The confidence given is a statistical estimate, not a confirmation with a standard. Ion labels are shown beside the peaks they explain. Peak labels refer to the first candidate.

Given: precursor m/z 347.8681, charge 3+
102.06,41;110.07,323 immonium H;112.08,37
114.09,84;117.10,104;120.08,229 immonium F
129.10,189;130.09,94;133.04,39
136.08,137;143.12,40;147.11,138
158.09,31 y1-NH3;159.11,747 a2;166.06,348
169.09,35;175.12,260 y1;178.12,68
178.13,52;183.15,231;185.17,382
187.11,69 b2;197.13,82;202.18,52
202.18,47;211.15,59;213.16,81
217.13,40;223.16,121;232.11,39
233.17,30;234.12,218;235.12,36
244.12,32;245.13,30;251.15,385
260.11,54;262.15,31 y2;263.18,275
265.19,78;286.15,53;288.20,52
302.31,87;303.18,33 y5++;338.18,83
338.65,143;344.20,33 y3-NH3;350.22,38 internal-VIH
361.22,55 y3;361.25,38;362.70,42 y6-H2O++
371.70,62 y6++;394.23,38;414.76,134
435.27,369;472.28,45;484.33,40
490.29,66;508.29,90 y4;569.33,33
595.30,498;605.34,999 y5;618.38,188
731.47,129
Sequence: SVIHPFVSR (0.99)
Elemental formula: C48H76N14O12 | Calculated monoisotopic mass: 1040.5767 Da | Mass error: +5.5 ppm | Bond coverage: 7 of 8 | Protein's organism: Bos taurus | Stretches of unproven order: S1-V2

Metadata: The sample was sourced from Bos taurus. The proteins underwent trypsin digestion. Recorded on Q Exactive.